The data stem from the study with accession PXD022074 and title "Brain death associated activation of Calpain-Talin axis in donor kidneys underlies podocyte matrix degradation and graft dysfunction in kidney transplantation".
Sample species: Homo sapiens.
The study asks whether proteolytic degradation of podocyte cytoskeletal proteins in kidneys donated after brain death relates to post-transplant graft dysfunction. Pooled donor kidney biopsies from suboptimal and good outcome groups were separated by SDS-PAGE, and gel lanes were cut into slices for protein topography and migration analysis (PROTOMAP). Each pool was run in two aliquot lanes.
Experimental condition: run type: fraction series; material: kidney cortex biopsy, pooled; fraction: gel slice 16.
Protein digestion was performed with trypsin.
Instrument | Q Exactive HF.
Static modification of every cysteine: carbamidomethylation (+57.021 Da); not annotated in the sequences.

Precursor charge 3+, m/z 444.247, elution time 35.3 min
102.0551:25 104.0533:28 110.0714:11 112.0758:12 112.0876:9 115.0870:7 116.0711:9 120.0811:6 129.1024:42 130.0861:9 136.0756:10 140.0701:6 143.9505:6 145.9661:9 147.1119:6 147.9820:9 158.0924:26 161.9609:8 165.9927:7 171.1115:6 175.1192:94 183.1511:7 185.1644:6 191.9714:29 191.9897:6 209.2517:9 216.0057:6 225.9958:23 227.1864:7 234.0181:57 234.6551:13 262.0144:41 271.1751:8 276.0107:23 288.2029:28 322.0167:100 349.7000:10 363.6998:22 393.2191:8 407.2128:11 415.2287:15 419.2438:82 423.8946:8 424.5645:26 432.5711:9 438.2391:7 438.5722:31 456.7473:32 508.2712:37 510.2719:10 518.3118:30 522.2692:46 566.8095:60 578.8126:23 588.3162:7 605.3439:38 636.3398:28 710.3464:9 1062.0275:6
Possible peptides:
* [Acetyl]-ILDRWSVMIR, probability 90%
Modifications: acetylation on the N-terminus; Source protein: Diacylglycerol kinase kappa (DGKK, Q5KSL6); Protein positions: 612-621; Taxon: Homo sapiens; Precursor neutral mass: 1329.719 Da
What each peak is:
- imm M, 104.0533
- imm R-NH3, 112.0876
- y1-NH3, 158.0924
- y1, 175.1192
- y2-NH3, 271.1751
- y2, 288.2029
- b5²⁺, 363.6998
- b6²⁺, 407.2128
- y3, 419.2438
- prec-NH3³⁺, 438.5722
- b7²⁺, 456.7473
- y4, 518.3118
- b8²⁺, 522.2692
- b9²⁺, 578.8126
- y9²⁺, 588.3162
- y5, 605.3439